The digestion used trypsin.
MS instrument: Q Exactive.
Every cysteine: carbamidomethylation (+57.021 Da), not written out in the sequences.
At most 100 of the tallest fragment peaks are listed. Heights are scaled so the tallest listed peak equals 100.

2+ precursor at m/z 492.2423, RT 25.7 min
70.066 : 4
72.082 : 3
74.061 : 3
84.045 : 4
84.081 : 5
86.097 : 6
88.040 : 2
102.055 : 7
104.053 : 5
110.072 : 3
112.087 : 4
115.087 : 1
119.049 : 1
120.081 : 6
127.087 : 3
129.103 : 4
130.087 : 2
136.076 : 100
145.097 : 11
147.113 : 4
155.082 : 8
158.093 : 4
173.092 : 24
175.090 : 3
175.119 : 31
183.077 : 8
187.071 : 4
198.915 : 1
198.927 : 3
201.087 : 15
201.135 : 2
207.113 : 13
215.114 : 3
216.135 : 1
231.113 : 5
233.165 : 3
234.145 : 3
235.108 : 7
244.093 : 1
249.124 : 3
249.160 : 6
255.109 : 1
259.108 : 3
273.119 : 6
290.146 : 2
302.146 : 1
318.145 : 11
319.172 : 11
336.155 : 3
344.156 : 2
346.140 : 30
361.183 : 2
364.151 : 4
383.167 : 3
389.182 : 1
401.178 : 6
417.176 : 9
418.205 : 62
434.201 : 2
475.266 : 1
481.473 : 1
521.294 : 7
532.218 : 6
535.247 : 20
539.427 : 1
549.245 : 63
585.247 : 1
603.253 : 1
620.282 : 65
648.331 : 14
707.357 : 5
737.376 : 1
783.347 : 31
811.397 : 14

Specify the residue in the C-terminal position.
Arginine (R)

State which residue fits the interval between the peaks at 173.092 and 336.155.
The observed gap, 163.063, agrees with the residue mass of tyrosine (Y), 163.063.

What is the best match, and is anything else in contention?
TAYITDSGR - 99%

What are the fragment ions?
136.076: imm Y, 175.119: y1, 173.092: b2, 535.247: y5, 648.331: y6, 811.397: y7, 318.145: b3-H2O, 319.172: y3, 145.097: a2, 417.176: y4-NH3, 155.082: b2-H2O, 86.097: imm L/I, 158.093: y1-NH3, 112.087: imm R-NH3, 336.155: b3, 74.061: a1, 215.114: y2-NH3, 434.201: y4, 88.040: imm D, 302.146: y3-NH3
Apparently also in the isolation window: EAYAMGADR (2+, m/z 492.22): 201.087: b2, 290.146: y2, 361.183: y3, 364.151: b3, 418.205: y4, 549.245: y5, 620.282: y6, 783.347: y7